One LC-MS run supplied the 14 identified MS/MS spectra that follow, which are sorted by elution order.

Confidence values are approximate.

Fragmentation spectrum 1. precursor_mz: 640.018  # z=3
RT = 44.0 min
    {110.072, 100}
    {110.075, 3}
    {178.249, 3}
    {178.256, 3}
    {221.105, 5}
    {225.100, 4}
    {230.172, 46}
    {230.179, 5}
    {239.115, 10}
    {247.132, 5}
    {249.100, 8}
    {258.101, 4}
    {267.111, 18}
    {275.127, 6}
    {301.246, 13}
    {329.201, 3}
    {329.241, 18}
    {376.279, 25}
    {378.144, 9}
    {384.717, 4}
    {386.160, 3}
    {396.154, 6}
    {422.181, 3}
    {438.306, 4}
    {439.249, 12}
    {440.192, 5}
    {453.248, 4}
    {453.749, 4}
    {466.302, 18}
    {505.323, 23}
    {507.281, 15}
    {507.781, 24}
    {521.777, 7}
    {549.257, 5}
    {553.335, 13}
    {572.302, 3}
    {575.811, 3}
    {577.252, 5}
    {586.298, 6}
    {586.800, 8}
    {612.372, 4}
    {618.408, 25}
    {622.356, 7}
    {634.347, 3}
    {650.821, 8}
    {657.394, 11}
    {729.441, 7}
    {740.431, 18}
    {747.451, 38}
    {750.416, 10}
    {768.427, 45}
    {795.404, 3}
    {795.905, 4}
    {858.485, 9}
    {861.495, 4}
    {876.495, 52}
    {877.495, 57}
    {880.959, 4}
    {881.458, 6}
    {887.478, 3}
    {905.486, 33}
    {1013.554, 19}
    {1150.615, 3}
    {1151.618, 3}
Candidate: (tmt)-VHSSQHHEELEK(tmt) [0.99]
Bonds covered: 10 of 11; Organism: Desulfitobacterium hafniense
Ion assignments: y1 +K(tmt) (376.279), y2 +E (505.323), y3 +L (618.408), y4 +E (747.451), y5 +E (876.495), y6 +H (1013.554), y6^2 (507.281), y7 +H (1150.615), y7^2 (575.811), y11^2 (795.404), b1 +(tmt)-V (329.241), b2 +H (466.302), b3 +S (553.335), b5 +SQ (768.427), b5^2 (384.717), b6 +H (905.486), b6^2 (453.248), b7^2 +H (521.777), b8^2 +E (586.298), b9^2 +E (650.821), y4-H2O (729.441), y5-H2O (858.485), b4-H2O (622.356), b5-H2O (750.416), b6-H2O (887.478), a1 (301.246), a2 (438.306), a5 (740.431), a6 (877.495), prec-NH3^3 (634.347), HS internal (225.100), HE-CO internal (239.115), HH-CO internal (247.132), HE-H2O internal (249.100), HE internal (267.111), HH internal (275.127), HEE-H2O internal (378.144), HEE internal (396.154), HSSQ internal (440.192), imm. H (110.072), whole tag (230.172), b6^2 isotope (453.749), b8^2 isotope (586.800), y11^2 isotope (795.905), y7 isotope (1151.618)

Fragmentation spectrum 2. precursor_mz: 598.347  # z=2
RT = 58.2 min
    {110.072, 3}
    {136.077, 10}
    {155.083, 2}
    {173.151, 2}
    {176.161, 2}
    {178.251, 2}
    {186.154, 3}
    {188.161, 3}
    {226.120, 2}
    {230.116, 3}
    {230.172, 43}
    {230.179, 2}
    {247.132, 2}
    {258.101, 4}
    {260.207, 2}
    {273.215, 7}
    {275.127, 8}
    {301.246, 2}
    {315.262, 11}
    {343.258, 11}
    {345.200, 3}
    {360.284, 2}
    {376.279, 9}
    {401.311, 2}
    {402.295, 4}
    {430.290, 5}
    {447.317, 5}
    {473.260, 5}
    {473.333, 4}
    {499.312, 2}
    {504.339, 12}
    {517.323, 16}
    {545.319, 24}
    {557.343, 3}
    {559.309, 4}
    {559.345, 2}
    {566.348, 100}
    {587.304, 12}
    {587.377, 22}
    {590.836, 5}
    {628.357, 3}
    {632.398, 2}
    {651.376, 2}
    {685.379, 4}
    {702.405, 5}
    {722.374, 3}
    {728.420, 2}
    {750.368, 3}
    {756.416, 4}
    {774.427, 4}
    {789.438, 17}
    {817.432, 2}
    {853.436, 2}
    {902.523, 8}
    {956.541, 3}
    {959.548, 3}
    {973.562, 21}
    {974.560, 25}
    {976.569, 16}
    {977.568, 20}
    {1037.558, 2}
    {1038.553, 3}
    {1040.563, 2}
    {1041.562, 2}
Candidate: (tmt)-LSDM(ox)GAK(tmt) [0.99]
Bonds covered: 6 of 6; Organism: Desulfitobacterium hafniense
Ion assignments: y1 +K(tmt) (376.279), y2 +A (447.317), y3 +G (504.339), y4 +M(ox) (651.376), y6 +SD (853.436), b1 +(tmt)-L (343.258), b2 +S (430.290), b3 +D (545.319), y4-CH4SO (587.377), y5-CH4SO (702.405), y6-CH4SO (789.438), b4-CH4SO (628.357), b5-CH4SO (685.379), b6-CH4SO (756.416), a1 (315.262), a2 (402.295), a3 (517.323), prec-CH4SO^2 (566.348), whole tag (230.172)

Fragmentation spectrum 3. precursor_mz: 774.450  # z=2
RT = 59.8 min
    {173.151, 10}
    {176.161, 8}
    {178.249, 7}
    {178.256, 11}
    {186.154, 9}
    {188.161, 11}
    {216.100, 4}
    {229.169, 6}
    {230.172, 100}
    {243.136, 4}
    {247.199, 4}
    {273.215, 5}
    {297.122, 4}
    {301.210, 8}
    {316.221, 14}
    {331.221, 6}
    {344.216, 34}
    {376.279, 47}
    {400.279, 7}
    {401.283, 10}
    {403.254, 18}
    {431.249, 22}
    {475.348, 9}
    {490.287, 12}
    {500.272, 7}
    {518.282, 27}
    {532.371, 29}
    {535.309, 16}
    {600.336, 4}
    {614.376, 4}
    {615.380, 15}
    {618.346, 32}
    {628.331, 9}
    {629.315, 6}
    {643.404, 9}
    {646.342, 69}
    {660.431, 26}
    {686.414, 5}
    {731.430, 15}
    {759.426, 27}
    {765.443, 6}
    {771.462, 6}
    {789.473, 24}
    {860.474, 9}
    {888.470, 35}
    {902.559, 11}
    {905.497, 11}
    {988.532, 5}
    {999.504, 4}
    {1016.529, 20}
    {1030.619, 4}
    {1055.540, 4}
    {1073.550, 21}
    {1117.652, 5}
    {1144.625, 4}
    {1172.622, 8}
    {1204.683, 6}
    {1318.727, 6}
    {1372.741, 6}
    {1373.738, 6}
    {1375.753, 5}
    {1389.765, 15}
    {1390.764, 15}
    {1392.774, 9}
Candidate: (tmt)-NSSQIEQGVK(tmt) [0.99]
Bonds covered: 9 of 9; Organism: Desulfitobacterium hafniense
Ion assignments: y1 +K(tmt) (376.279), y2 +V (475.348), y3 +G (532.371), y4 +Q (660.431), y5 +E (789.473), y6 +I (902.559), y7 +Q (1030.619), y8 +S (1117.652), y9 +S (1204.683), b1 +(tmt)-N (344.216), b2 +S (431.249), b3 +S (518.282), b4 +Q (646.342), b5 +I (759.426), b6 +E (888.470), b7 +Q (1016.529), b8 +G (1073.550), b9 +V (1172.622), y4-NH3 (643.404), y5-H2O (771.462), b3-H2O (500.272), b4-H2O (628.331), b4-NH3 (629.315), b7-NH3 (999.504), b8-H2O (1055.540), a1 (316.221), a2 (403.254), a3 (490.287), a4 (618.346), a5 (731.430), a6 (860.474), a7 (988.532), a9 (1144.625), prec-H2O^2 (765.443), SQ internal (216.100), IE internal (243.136), whole tag (230.172)

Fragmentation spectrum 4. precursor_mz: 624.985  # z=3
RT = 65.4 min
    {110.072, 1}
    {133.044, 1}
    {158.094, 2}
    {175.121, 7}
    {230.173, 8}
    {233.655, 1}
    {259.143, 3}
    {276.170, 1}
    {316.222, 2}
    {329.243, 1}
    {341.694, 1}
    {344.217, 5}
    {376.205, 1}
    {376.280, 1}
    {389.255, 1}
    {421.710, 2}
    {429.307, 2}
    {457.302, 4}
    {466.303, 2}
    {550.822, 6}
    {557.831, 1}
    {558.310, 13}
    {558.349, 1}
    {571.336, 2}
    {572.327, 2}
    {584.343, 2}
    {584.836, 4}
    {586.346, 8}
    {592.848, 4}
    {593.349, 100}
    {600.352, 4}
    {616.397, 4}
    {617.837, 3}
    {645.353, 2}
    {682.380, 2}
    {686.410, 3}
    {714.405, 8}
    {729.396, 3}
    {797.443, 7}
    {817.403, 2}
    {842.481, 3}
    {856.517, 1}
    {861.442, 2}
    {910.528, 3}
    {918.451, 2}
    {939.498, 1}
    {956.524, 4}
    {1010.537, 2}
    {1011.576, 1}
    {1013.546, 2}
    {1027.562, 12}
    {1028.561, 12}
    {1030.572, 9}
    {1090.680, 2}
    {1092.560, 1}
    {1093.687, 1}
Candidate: (tmt)-VHSEC(cam)LTGDVFHSR [0.90]
Bonds covered: 8 of 13; Organism: Desulfitobacterium hafniense
Ion assignments: y1 +R (175.121), y5 (645.353), y7 +GD (817.403), y8 +T (918.451), b1 +(tmt)-V (329.243), b2 +H (466.303), b2^2 (233.655), b4 +SE (682.380), b4^2 (341.694), b5^2 +C(cam) (421.710), y1-NH3 (158.094), imm. H (110.072), imm. C(cam) (133.044), whole tag (230.173)

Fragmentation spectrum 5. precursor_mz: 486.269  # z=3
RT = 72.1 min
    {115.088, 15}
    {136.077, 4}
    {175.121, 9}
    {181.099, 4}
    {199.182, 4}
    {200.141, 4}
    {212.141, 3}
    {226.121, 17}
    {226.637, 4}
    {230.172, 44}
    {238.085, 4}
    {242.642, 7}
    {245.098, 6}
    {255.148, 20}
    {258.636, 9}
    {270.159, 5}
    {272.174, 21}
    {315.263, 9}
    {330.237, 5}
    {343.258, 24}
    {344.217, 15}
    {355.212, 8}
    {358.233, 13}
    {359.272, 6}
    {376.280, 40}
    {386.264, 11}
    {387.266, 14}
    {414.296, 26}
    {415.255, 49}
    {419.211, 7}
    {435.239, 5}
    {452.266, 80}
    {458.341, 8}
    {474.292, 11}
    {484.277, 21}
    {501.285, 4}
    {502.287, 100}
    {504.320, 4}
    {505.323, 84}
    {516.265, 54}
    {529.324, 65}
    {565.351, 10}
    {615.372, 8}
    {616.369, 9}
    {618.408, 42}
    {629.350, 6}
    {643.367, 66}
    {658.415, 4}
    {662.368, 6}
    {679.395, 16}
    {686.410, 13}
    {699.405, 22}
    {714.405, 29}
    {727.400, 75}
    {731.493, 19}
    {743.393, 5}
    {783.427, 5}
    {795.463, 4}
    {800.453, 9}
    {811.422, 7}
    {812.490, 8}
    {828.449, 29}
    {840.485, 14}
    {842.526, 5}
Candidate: (tmt)-LADNANLPM(ox)PR [0.99]
Bonds covered: 10 of 10; Organism: Desulfitobacterium hafniense
Ion assignments: y1 +R (175.121), y2 +P (272.174), y3 +M(ox) (419.211), y4 +P (516.265), y4^2 (258.636), y5 +L (629.350), y6 +N (743.393), b1 +(tmt)-L (343.258), b2 +A (414.296), b3 +D (529.324), b4 +N (643.367), b5 +A (714.405), b6 +N (828.449), y2-NH3 (255.148), y3-CH4SO (355.212), y4-CH4SO (452.266), y4-CH4SO^2 (226.637), y5-CH4SO (565.351), y6-CH4SO (679.395), b6-NH3 (811.422), a1 (315.263), a4 (615.372), a5 (686.410), a6 (800.453), whole tag (230.172)
Likely interfering peptide: (tmt)-NASPQLIEK(tmt) [z=3] - y1 (376.280), b2 (415.255), b3 (502.287), y2 (505.323), y3 (618.408), b5 (727.400), y4 (731.493), b6 (840.485)

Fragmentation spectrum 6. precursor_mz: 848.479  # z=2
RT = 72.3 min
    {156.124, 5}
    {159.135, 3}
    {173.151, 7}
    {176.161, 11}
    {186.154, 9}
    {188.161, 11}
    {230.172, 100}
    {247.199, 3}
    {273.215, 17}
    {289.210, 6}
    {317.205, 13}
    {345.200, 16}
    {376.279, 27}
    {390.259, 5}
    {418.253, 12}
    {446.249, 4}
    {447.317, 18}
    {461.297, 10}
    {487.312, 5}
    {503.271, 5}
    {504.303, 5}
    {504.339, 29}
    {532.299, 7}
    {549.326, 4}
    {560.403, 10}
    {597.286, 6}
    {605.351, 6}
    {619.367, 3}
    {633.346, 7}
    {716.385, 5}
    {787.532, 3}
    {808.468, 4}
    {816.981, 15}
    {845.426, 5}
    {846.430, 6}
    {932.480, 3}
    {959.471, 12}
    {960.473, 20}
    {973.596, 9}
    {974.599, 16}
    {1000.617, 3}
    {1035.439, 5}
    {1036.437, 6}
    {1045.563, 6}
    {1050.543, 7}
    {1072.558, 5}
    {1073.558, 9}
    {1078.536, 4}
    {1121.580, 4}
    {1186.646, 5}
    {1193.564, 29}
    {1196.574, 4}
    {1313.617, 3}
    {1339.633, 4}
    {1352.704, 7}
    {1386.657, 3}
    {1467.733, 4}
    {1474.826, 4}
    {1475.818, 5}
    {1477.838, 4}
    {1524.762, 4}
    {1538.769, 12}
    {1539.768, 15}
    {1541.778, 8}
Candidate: (tmt)-STNTM(ox)ENILAK(tmt) [0.99]
Bonds covered: 8 of 10; Organism: Desulfitobacterium hafniense
Ion assignments: y1 +K(tmt) (376.279), y2 +A (447.317), y3 +L (560.403), y5 +NI (787.532), b1 +(tmt)-S (317.205), b2 +T (418.253), b3 +N (532.299), b4 +T (633.346), b5-CH4SO (716.385), b6-CH4SO (845.426), b7-CH4SO (959.471), b8-CH4SO (1072.558), a1 (289.210), a2 (390.259), a3 (504.303), a4 (605.351), whole tag (230.172)

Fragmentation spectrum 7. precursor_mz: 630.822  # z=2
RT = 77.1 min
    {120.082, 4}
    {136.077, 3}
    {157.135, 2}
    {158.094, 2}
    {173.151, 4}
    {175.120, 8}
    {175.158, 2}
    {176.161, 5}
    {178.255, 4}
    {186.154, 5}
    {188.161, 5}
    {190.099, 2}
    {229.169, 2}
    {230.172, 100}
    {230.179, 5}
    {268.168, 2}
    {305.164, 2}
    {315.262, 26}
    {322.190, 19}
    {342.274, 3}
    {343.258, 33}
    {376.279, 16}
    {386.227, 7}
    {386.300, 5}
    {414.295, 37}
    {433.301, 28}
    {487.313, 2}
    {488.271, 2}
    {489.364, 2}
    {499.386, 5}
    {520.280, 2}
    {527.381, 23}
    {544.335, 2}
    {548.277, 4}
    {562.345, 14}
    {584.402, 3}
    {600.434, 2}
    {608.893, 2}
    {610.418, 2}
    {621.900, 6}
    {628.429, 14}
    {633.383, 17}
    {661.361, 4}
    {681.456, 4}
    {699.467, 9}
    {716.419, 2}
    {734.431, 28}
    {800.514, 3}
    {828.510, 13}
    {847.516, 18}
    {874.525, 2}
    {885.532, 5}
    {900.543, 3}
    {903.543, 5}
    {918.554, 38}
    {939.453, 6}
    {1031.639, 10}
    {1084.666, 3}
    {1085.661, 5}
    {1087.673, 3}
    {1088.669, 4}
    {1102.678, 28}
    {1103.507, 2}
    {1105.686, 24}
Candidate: (tmt)-GC(cam)TLYDFR [0.90]
Bonds covered: 4 of 7; Organism: Desulfitobacterium hafniense
Ion assignments: y1 +R (175.120), y2 +F (322.190), b3 +(tmt)-GC(cam)T (548.277), b4 +L (661.361), b6 +YD (939.453), y1-NH3 (158.094), y2-NH3 (305.164), a3 (520.280), imm. F (120.082), imm. Y (136.077), whole tag (230.172)

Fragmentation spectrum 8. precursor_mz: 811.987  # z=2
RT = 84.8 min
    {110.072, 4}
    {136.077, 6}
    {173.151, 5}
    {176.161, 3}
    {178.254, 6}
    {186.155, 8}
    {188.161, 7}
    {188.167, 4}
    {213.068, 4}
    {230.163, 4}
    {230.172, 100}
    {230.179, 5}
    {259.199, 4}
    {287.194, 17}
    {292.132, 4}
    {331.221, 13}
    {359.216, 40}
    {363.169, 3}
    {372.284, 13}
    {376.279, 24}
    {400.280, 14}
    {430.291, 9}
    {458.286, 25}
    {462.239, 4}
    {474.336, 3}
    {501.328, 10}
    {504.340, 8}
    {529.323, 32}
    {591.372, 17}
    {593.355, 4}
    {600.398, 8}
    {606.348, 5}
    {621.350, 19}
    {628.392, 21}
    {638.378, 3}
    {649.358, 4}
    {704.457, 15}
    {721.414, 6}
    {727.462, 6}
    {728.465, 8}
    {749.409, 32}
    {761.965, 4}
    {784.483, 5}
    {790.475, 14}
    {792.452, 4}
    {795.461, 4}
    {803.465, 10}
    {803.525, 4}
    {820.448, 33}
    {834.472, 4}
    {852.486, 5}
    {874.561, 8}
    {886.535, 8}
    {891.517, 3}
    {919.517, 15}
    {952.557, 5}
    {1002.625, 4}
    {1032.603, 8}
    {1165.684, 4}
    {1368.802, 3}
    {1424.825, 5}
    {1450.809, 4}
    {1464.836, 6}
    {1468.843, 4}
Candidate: (tmt)-EVYQAVLSQK(tmt) [0.99]
Bonds covered: 9 of 9; Organism: Desulfitobacterium hafniense
Ion assignments: y1 +K(tmt) (376.279), y2 +Q (504.340), y3 +S (591.372), y4 +L (704.457), y5 +V (803.525), y6 +A (874.561), y7 +Q (1002.625), y8 +Y (1165.684), b1 +(tmt)-E (359.216), b2 +V (458.286), b3 +Y (621.350), b4 +Q (749.409), b5 +A (820.448), b6 +V (919.517), b7 +L (1032.603), a1 (331.221), a2 (430.291), a3 (593.355), a4 (721.414), a5 (792.452), a6 (891.517), YQ internal (292.132), YQA internal (363.169), VYQA internal (462.239), imm. Y (136.077), whole tag (230.172)

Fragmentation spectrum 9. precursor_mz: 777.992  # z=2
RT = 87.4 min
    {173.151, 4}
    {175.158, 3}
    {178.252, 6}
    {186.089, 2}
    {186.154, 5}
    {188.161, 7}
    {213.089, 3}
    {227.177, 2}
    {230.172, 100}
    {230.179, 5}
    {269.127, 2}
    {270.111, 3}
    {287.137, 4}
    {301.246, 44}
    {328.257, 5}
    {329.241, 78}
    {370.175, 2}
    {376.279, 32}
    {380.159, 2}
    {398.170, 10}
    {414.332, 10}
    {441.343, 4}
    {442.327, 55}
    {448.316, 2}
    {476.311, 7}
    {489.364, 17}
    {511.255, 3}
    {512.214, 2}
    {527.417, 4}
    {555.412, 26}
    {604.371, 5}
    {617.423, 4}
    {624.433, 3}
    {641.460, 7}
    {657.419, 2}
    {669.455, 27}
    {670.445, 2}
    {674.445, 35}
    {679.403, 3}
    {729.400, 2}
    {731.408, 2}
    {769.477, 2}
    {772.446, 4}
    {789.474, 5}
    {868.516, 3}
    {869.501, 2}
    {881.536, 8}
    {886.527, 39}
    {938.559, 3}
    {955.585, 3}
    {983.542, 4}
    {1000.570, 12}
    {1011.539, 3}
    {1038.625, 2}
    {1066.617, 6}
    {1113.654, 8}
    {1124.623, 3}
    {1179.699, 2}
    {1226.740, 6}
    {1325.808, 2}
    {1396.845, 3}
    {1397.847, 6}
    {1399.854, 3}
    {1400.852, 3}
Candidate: (tmt)-VILNPDGQIK(tmt) [0.99]
Bonds covered: 9 of 9; Organism: Desulfitobacterium hafniense
Ion assignments: y1 +K(tmt) (376.279), y2 +I (489.364), y3 +Q (617.423), y4 +G (674.445), y5 +D (789.474), y6 +P (886.527), y7 +N (1000.570), y8 +L (1113.654), y9 +I (1226.740), b1 +(tmt)-V (329.241), b2 +I (442.327), b3 +L (555.412), b4 +N (669.455), b6 +PD (881.536), b7 +G (938.559), b8 +Q (1066.617), b9 +I (1179.699), y4-NH3 (657.419), y5-NH3 (772.446), y6-H2O (868.516), y6-NH3 (869.501), y7-NH3 (983.542), a1 (301.246), a2 (414.332), a3 (527.417), a4 (641.460), a8 (1038.625), prec-NH3^2 (769.477), GQ internal (186.089), PD internal (213.089), IL internal (227.177), PDG internal (270.111), PDGQ internal (398.170), PDGQI internal (511.255), whole tag (230.172)

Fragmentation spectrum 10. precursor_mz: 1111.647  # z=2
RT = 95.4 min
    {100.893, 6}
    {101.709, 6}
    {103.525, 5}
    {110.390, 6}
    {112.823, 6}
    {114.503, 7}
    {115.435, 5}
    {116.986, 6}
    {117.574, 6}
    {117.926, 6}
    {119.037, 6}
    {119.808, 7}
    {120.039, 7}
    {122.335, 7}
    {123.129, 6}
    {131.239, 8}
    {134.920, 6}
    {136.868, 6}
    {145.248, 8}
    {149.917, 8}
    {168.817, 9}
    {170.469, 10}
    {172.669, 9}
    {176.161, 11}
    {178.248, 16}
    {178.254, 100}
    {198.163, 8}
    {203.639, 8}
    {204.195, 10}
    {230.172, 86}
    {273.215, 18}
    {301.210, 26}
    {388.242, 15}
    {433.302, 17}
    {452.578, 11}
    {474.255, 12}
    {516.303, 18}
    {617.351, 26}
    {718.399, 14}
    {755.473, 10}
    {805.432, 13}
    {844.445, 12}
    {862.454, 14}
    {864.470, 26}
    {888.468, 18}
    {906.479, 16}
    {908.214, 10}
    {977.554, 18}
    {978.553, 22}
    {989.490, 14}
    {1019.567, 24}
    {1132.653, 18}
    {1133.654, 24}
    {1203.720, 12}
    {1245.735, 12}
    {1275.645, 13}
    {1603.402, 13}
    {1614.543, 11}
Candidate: (tmt)-ASQTTSTILILGESGTGK(tmt) [0.99]
Bonds covered: 12 of 17; Organism: Desulfitobacterium hafniense
Ion assignments: y2 +GK(tmt) (433.302), y7 (864.470), y8 +L (977.554), y10 +LI (1203.720), b1 +(tmt)-A (301.210), b2 +S (388.242), b3 +Q (516.303), b4 +T (617.351), b5 +T (718.399), b6 +S (805.432), b7 +T (906.479), b8 +I (1019.567), b9 +L (1132.653), b10 +I (1245.735), b7-H2O (888.468), a1 (273.215), whole tag (230.172), y8 isotope (978.553), b9 isotope (1133.654)

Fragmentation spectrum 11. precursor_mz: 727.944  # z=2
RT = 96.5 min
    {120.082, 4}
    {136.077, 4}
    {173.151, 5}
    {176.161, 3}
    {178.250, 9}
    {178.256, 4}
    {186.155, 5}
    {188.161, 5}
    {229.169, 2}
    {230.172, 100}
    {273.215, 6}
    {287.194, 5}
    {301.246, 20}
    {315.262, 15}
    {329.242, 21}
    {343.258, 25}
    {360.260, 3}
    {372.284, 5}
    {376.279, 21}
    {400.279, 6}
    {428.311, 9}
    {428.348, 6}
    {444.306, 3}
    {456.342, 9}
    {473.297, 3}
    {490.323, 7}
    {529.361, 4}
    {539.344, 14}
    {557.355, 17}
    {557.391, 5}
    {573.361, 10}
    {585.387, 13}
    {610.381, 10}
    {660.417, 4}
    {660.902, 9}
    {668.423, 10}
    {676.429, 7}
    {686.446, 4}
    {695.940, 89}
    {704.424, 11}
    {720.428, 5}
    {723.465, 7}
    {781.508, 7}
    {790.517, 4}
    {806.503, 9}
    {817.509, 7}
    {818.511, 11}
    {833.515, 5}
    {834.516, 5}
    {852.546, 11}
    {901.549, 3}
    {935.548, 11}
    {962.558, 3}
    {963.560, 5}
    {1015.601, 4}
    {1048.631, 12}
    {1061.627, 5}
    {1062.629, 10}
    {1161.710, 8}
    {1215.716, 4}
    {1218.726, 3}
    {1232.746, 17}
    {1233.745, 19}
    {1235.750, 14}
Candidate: (tmt)-LIEM(ox)LAYK(tmt) [0.99]
Bonds covered: 7 of 7; Organism: Desulfitobacterium hafniense
Ion assignments: y1 +K(tmt) (376.279), y2 +Y (539.344), y3 +A (610.381), y4 +L (723.465), b1 +(tmt)-L (343.258), b2 +I (456.342), b3 +E (585.387), y5-CH4SO (806.503), y6-CH4SO (935.548), y7-CH4SO (1048.631), b4-CH4SO (668.423), b5-CH4SO (781.508), b6-CH4SO (852.546), a1 (315.262), a2 (428.348), a3 (557.391), prec-CH4SO^2 (695.940), imm. Y (136.077), whole tag (230.172)

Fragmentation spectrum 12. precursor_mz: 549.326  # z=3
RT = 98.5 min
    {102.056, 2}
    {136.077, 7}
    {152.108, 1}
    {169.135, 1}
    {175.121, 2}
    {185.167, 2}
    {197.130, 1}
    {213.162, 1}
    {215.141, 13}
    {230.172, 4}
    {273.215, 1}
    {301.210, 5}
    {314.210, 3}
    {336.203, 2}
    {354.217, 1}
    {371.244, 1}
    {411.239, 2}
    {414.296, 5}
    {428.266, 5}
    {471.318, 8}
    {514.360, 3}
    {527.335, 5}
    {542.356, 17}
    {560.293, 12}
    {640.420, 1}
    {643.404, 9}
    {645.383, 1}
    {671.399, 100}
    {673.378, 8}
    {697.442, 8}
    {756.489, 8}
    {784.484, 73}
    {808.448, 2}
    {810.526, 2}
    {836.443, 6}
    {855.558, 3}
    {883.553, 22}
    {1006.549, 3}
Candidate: (tmt)-TGGDIYLGIVGPVR [0.99]
Bonds covered: 9 of 13; Organism: Desulfitobacterium hafniense
Ion assignments: y1 +R (175.121), y3 +PV (371.244), y4 +G (428.266), y5 +V (527.335), y6 +I (640.420), y7 +G (697.442), y8 +L (810.526), b4 (560.293), b5 +I (673.378), b6 +Y (836.443), b8 +LG (1006.549), y3-NH3 (354.217), y4-NH3 (411.239), a5 (645.383), a6 (808.448), imm. Y (136.077), whole tag (230.172)

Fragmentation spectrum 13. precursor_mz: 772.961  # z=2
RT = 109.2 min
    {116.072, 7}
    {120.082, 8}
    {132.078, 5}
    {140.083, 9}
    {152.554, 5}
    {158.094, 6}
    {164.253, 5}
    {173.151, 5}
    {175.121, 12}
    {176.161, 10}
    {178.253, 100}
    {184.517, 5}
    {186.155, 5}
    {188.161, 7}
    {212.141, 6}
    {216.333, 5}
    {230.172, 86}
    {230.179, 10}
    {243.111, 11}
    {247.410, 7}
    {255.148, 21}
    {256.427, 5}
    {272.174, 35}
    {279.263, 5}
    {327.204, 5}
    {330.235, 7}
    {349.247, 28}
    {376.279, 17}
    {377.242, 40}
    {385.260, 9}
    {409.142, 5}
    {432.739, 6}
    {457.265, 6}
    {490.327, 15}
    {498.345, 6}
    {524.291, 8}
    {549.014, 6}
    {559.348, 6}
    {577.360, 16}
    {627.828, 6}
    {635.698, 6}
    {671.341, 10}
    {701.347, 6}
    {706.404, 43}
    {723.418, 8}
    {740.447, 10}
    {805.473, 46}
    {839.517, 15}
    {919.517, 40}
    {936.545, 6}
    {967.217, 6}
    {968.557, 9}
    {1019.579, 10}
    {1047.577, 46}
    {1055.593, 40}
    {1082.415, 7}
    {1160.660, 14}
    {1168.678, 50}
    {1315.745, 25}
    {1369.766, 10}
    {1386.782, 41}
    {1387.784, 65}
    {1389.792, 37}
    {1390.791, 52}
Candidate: (tmt)-FLSEVNQIIPR [0.99]
Bonds covered: 10 of 10; Organism: Desulfitobacterium hafniense
Ion assignments: y1 +R (175.121), y2 +P (272.174), y3 +I (385.260), y4 +I (498.345), y6 +NQ (740.447), y7 +V (839.517), y8 +E (968.557), y9 +S (1055.593), y10 +L (1168.678), b1 +(tmt)-F (377.242), b2 +L (490.327), b3 +S (577.360), b4 +E (706.404), b5 +V (805.473), b6 +N (919.517), b7 +Q (1047.577), b8 +I (1160.660), y1-NH3 (158.094), y2-NH3 (255.148), y6-NH3 (723.418), b3-H2O (559.348), a1 (349.247), a7 (1019.579), NQ internal (243.111), imm. F (120.082), whole tag (230.172)

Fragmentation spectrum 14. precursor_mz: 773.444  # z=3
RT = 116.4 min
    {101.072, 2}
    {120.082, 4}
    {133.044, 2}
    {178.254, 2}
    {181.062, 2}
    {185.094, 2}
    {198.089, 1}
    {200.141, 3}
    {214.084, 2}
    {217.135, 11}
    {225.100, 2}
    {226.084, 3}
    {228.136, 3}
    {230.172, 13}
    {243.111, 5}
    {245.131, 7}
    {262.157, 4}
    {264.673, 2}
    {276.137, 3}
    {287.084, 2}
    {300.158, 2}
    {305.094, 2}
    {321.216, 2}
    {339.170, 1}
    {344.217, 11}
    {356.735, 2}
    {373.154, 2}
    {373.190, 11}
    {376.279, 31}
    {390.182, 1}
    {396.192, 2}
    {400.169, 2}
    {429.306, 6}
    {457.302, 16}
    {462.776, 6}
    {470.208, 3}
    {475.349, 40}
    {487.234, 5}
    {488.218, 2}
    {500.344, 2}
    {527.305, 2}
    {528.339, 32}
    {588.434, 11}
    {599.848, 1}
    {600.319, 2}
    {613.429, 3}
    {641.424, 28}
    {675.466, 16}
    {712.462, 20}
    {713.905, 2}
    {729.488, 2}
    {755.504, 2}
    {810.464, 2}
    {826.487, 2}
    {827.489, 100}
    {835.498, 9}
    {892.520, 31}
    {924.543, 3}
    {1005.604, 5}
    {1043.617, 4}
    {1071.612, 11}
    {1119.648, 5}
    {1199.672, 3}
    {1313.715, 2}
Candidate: (tmt)-NIALADPFQNLGC(cam)SIVK(tmt) [0.99]
Bonds covered: 16 of 16; Organism: Desulfitobacterium hafniense
Ion assignments: y1 +K(tmt) (376.279), y2 +V (475.349), y3 +I (588.434), y4 +S (675.466), y5 +C(cam) (835.498), y6 +G (892.520), y7 +L (1005.604), y8 +N (1119.648), b1 +(tmt)-N (344.217), b2 +I (457.302), b3 +A (528.339), b4 +L (641.424), b5 +A (712.462), b6 +D (827.489), b7 +P (924.543), b8 +F (1071.612), b9 +Q (1199.672), b10 +N (1313.715), b6-NH3 (810.464), a2 (429.306), a3 (500.344), a4 (613.429), a8 (1043.617), NL-CO internal (200.141), PF-CO internal (217.135), NL internal (228.136), QN internal (243.111), PF internal (245.131), FQ internal (276.137), GC(cam)S-H2O internal (287.084), LAD internal (300.158), GC(cam)S internal (305.094), PFQ internal (373.190), FQN internal (390.182), PFQN internal (487.234), DPFQ internal (488.218), PFQNL internal (600.319), imm. Q (101.072), imm. F (120.082), imm. C(cam) (133.044), whole tag (230.172)

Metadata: The sample originates from Desulfitobacterium hafniense DCB-2. Sample conditions: strain: DCB-2; material: cells; extract: OFF-Gel peptide fraction; fraction: 07. Proteolysis was carried out with trypsin. Peptides were fragmented with HCD and the spectra were recorded on Orbitrap Fusion Lumos.